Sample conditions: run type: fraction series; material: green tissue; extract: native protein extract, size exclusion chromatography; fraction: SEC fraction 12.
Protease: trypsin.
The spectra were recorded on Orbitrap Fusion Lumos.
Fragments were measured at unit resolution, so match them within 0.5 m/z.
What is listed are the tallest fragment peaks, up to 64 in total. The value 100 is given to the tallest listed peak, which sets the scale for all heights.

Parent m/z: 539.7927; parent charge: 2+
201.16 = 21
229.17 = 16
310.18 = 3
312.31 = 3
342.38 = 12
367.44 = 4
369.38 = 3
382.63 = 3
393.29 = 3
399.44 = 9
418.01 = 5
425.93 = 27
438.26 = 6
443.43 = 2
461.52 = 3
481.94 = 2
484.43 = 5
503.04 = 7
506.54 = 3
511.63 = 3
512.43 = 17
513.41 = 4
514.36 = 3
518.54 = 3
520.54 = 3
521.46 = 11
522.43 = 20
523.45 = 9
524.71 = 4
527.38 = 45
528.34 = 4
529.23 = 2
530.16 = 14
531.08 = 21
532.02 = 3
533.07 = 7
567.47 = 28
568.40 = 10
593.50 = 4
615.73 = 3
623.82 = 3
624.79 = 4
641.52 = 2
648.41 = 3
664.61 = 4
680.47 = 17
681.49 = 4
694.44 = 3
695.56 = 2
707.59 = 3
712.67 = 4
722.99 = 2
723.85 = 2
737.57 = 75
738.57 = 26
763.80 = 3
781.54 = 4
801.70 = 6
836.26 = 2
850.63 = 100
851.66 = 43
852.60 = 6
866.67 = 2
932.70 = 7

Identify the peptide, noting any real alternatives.
DILGIEAGYK
Conf.: 0.99

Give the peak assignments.
y3: 367.44
y5: 567.47
y6: 680.47
y7: 737.57
y7^2: 369.38
y8: 850.63
y8^2: 425.93
b2: 229.17
b3: 342.38
b4: 399.44
b5: 512.43
b6: 641.52
b7: 712.67
b9: 932.70
b7-H2O: 694.44
a2: 201.16
a5: 484.43
parent-H2O^2: 531.08
b5 13C: 513.41
y5 13C: 568.40
y6 13C: 681.49
y7 13C: 738.57
y8 13C: 851.66